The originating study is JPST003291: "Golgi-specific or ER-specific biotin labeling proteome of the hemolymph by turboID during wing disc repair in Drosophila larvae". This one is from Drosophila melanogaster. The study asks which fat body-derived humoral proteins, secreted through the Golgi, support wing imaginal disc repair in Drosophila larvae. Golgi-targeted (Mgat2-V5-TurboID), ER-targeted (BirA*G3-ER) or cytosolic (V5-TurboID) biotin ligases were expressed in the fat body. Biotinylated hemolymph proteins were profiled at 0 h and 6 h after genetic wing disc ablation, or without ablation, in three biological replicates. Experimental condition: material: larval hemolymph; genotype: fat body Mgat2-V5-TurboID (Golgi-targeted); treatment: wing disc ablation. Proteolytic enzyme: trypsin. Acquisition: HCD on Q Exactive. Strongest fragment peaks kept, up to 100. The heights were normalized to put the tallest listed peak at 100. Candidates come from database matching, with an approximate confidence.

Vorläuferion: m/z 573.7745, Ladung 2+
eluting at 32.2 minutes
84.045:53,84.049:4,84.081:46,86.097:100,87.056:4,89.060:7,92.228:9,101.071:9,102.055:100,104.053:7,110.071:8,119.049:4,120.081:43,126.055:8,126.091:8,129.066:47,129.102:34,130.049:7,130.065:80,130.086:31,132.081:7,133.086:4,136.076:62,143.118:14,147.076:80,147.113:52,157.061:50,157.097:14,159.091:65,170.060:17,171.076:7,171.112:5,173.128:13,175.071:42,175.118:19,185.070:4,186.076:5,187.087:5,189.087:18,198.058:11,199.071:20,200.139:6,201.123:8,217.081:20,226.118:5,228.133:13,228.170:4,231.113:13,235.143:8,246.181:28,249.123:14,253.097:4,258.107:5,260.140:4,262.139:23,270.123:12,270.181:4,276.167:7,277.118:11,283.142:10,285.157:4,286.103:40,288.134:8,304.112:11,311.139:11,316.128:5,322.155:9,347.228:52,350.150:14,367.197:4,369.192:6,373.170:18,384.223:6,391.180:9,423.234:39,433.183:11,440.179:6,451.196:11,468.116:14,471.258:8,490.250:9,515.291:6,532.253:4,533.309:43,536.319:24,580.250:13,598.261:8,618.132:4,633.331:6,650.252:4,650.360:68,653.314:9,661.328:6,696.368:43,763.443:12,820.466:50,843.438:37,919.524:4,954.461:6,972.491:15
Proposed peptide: SSEFYWTVK
Chance of being right: 0.99
Modifications: none | Mass error: -4.3 ppm | Matched intensity: 48% | Backbone bonds with an ion: 7 of 8 | Observed mass: 1145.534 Da | Residues the ladder does not order: none
Marked peaks:
84.045: Imm-E-H2O
84.081: Imm-K-NH3
102.055: Imm-E
120.081: Imm-F
129.102: y1-H2O
130.086: y1-NH3
136.076: Imm-Y
147.076: a2
147.113: y1
157.061: b2-H2O
159.091: Imm-W
175.071: b2
228.170: y2-H2O
246.181: y2
286.103: b3-H2O
304.112: b3
347.228: y3
433.183: YWT-H2O internal
440.179: EFY internal
451.196: YWT internal
533.309: y4
598.261: FYWT internal
696.368: y5
843.438: y6
954.461: y7-H2O